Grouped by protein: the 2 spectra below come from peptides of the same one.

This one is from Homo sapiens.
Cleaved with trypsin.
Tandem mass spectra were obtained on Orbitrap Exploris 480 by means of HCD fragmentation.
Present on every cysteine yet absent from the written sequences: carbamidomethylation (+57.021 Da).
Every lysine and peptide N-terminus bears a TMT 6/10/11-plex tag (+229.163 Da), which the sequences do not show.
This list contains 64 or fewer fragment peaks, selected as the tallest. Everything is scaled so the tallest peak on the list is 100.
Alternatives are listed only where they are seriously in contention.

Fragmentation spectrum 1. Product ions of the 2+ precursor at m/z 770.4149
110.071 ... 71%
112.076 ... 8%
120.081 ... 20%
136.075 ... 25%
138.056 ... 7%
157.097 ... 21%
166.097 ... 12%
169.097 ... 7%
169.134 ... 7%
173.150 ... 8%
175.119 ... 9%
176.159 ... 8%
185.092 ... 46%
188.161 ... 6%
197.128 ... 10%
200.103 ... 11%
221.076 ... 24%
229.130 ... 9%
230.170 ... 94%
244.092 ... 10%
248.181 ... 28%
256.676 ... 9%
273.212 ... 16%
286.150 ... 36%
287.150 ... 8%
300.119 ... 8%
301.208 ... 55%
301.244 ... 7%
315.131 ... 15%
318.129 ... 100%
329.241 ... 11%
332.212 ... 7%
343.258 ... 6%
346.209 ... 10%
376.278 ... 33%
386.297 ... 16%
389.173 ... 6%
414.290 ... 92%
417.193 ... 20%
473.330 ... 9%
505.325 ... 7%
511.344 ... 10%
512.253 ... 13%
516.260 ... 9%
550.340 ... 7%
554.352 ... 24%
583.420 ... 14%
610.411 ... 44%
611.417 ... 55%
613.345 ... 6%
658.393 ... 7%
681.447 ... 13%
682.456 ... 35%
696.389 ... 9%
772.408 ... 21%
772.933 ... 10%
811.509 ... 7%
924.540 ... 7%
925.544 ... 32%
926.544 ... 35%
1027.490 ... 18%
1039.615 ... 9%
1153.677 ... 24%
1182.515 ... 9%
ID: AIPVAQDLNAPSD [99%]
Fragment matches: 221.076 -> y_2 | 230.170 -> whole tag | 273.212 -> a_1 | 300.119 -> y_3-H2O | 301.208 -> b_1 | 315.131 -> internal-AQD | 318.129 -> y_3 | 386.297 -> a_2 | 389.173 -> y_4 | 414.290 -> b_2 | 511.344 -> b_3 | 610.411 -> b_4 | 681.447 -> b_5 | 924.540 -> b_7

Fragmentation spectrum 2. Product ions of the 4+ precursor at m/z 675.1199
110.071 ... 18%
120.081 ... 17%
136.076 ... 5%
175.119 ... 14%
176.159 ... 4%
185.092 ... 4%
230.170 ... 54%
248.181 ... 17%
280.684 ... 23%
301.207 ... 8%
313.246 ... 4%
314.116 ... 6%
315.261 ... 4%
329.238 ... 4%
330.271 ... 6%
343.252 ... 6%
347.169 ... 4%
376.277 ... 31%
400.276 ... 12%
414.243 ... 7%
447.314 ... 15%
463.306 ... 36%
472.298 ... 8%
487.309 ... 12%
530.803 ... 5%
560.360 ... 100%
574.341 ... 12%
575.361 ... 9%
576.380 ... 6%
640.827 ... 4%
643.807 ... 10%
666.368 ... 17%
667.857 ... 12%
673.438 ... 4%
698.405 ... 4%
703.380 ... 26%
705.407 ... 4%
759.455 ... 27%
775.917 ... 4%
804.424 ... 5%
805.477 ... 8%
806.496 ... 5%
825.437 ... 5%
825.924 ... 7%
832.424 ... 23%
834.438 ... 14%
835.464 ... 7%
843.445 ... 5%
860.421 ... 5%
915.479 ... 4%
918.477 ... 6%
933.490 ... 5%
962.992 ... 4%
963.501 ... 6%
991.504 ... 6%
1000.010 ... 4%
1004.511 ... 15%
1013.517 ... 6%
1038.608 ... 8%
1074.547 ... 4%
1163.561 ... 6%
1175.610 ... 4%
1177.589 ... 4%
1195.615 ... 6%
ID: AVSSEETNDFKQETLPSK [99%]
Fragment matches: 120.081 -> imm(F) | 185.092 -> internal-PS | 230.170 -> whole tag | 280.684 -> y_3^2+ | 301.207 -> b_1 | 376.277 -> y_1 | 400.276 -> b_2 | 463.306 -> y_2 | 487.309 -> b_3 | 560.360 -> y_3 | 574.341 -> b_4 | 673.438 -> y_4 | 703.380 -> b_5 | 759.455 -> y_9-H2O^2+ | 804.424 -> a_6 | 825.437 -> b_11-NH3^2+ | 832.424 -> b_6 | 1004.511 -> b_14-NH3^2+

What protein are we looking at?
Osteopontin (SPP1, P10451).

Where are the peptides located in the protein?
AVSSEETNDFKQETLPSK (60-77), AIPVAQDLNAPSD (204-216).

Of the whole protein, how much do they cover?
31 of 314 residues (10%).